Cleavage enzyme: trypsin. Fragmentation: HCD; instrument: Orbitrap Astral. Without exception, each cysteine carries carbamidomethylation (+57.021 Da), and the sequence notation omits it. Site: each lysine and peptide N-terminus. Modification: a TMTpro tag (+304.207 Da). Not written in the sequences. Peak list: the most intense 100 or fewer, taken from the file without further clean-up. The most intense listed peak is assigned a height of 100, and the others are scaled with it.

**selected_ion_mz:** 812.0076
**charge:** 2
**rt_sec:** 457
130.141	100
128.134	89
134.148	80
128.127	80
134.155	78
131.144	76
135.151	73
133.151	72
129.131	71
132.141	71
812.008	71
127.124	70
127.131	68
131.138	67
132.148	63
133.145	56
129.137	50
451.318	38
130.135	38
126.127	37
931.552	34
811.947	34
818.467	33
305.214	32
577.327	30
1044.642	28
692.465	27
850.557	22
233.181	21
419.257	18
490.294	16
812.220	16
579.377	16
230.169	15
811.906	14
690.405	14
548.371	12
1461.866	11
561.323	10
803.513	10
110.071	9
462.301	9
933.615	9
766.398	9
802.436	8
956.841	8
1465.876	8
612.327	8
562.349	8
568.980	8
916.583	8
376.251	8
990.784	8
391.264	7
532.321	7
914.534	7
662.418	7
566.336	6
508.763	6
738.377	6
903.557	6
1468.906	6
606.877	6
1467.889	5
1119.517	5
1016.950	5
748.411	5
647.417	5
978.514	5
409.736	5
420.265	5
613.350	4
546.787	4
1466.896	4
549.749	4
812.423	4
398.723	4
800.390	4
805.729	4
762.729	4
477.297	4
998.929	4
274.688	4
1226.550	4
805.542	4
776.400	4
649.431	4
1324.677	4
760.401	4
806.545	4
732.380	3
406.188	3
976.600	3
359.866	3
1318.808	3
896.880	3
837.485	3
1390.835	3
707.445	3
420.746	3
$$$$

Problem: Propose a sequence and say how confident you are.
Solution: NASLQLLQK
Confidence: 0.99

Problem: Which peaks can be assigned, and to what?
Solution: 126.127 [tag reporter], 127.124 [tag reporter], 127.131 [tag reporter], 128.127 [tag reporter], 128.134 [tag reporter], 129.131 [tag reporter], 129.137 [tag reporter], 130.135 [tag reporter], 130.141 [tag reporter], 131.138 [tag reporter], 131.144 [tag reporter], 132.141 [tag reporter], 132.148 [tag reporter], 133.145 [tag reporter], 133.151 [tag reporter], 134.148 [tag reporter], 134.155 [tag reporter], 135.151 [tag reporter], 305.214 [cleaved tag], 391.264 [a1+], 419.257 [b1+], 451.318 [y1+], 462.301 [a2+], 490.294 [b2+], 562.349 [y2-NH3+], 577.327 [b3+], 579.377 [y2+], 662.418 [a4+], 690.405 [b4+], 692.465 [y3+], 805.542 [y4+], 806.545 [y4+ iso1], 812.008 [precursor++], 818.467 [b5+], 903.557 [a6+], 914.534 [b6-NH3+], 916.583 [y5-NH3+], 931.552 [b6+], 933.615 [y5+], 1044.642 [b7+]

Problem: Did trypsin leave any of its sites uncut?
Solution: No, none.

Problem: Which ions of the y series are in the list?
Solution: y1, y2, y3, y4 and y5.

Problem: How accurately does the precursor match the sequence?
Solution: Against the calculated m/z of 812.0079, the error is -0.4 ppm.

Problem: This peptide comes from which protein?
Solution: Pleckstrin homology-like domain family B member 1 (PHLDB1, Q86UU1), residues 874 to 882.